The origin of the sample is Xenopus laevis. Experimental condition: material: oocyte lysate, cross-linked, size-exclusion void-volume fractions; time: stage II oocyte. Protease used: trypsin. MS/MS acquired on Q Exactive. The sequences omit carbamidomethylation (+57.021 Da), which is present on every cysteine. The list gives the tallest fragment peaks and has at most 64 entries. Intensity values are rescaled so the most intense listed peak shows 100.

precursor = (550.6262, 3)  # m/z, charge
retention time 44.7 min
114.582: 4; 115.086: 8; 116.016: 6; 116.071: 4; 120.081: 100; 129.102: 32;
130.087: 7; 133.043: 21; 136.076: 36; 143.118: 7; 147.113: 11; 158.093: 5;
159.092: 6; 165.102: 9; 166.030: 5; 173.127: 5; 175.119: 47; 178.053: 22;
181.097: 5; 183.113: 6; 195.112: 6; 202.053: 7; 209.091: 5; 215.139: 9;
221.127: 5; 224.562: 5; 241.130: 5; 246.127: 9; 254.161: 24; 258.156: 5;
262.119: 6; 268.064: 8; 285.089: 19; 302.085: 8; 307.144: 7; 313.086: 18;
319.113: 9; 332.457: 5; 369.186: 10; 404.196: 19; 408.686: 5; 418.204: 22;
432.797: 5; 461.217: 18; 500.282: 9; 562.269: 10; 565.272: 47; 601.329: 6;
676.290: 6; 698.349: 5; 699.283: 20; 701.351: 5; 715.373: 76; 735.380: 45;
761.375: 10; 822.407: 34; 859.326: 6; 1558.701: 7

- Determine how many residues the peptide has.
  Number of residues: 14.

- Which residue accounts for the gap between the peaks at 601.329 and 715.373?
  A gap of 114.044 fits asparagine (N), residue mass 114.043.

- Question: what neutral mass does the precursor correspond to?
  (m/z − 1.00728) × 3 = 1648.857 Da.

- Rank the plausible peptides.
  TRLETNLSGLFNER (prob. 99%)

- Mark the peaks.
  120.081 Imm-F, 158.093 y1-NH3+, 175.119 y1+, 241.130 b2-NH3+, 258.156 b2+, 262.119 FN internal, 418.204 y3+, 500.282 b4+, 565.272 y4+, 601.329 b5+, 698.349 b6-NH3+, 715.373 b6+, 735.380 y6+, 822.407 y7+

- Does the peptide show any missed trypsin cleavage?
  Yes, 1; the enzyme did not cut after R2.